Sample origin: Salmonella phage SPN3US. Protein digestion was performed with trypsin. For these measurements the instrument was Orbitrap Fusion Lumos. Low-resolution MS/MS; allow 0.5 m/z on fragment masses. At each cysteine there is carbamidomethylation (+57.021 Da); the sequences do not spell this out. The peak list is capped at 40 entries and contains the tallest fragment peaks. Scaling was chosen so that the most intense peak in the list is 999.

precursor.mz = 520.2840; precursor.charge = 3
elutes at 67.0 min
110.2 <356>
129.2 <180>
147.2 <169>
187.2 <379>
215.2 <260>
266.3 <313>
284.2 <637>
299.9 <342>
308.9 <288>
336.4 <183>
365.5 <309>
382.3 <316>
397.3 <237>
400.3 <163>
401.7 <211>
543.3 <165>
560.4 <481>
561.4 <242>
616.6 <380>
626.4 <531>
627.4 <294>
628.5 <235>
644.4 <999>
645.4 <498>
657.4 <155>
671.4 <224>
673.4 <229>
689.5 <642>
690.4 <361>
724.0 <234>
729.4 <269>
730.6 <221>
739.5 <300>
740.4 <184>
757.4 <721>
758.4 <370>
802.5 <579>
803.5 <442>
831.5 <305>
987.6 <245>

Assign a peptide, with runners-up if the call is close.
ENRPFILEYLHK, probability 99%

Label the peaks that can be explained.
y1	147.2
y2	284.2
y3	397.3
y4	560.4
y5	689.5
y6	802.5
y6^2	401.7
b3	400.3
b5	644.4
b6	757.4
y1-H2O	129.2
y2-H2O	266.3
y4-NH3	543.3
y5-H2O	671.4
b3-H2O	382.3
b5-H2O	626.4
immonium H	110.2
b5 M+1	645.4
y5 M+1	690.4
b6 M+1	758.4

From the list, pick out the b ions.
b3, b5 and b6.